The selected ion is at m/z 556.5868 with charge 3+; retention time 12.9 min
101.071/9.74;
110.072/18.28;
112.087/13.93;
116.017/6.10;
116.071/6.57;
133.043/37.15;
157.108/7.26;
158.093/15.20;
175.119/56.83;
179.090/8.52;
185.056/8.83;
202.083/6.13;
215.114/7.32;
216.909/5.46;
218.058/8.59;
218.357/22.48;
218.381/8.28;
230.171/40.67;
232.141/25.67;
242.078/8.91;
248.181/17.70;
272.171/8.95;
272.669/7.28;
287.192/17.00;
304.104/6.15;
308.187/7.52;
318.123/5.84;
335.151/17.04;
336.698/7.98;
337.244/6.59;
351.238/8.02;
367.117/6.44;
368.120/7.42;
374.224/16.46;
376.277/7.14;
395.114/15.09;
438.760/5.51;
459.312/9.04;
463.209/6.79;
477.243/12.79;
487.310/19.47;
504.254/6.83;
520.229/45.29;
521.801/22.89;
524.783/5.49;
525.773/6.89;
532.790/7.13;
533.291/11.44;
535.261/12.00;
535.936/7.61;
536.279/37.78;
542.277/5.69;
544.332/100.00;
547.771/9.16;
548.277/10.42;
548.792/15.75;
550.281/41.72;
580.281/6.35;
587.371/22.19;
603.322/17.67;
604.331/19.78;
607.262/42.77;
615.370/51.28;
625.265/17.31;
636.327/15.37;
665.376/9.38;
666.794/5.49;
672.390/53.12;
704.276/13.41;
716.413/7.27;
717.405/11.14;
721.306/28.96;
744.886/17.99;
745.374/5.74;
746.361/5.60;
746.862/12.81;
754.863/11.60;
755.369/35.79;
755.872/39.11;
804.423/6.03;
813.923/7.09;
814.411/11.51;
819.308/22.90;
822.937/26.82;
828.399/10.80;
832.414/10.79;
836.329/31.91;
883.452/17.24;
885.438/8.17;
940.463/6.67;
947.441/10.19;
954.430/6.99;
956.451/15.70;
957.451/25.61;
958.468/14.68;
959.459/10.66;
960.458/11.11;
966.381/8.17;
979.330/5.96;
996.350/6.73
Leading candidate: (+229.16)-GSLGAGC(+57.02)DNSGQC(+57.02)R
Estimated confidence: confident
Chemical formula: C60[13C]4H107N22[15N]O25S2 | Mass error: +1.9 ppm | Explained intensity: 46% | Bond coverage: 13 of 13 | Protein's organism: Rattus norvegicus | Residues whose order the peaks leave open: none
Assigned peaks: immonium Q = 101.071, immonium R-17 = 112.087, immonium C(cam) = 133.043, y1-18 = 157.108, y1-17 = 158.093, y1 = 175.119, whole tag = 230.171, b1 = 287.192, y2-17 = 318.123, y2 = 335.151, b2 = 374.224, a3 = 459.312, y3 = 463.209, b3 = 487.310, y4 = 520.229, b4 = 544.332, a5 = 587.371, y5 = 607.262, b5 = 615.370, b6 = 672.390, y6-17 = 704.276, y6 = 721.306, a7 = 804.423, b7-18 = 814.411, y7-17 = 819.308, b7 = 832.414, y7 = 836.329, b8 = 947.441, y8-17 = 979.330, y8 = 996.350

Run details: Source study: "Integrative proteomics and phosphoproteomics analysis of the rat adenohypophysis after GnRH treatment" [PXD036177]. The sample was obtained from Rattus norvegicus. Experimental condition: material: adenohypophysis; multiplexed conditions: negative control and GnRH (gonadorelin) treated. Digested with trypsin. Data were collected with HCD fragmentation on Q Exactive HF.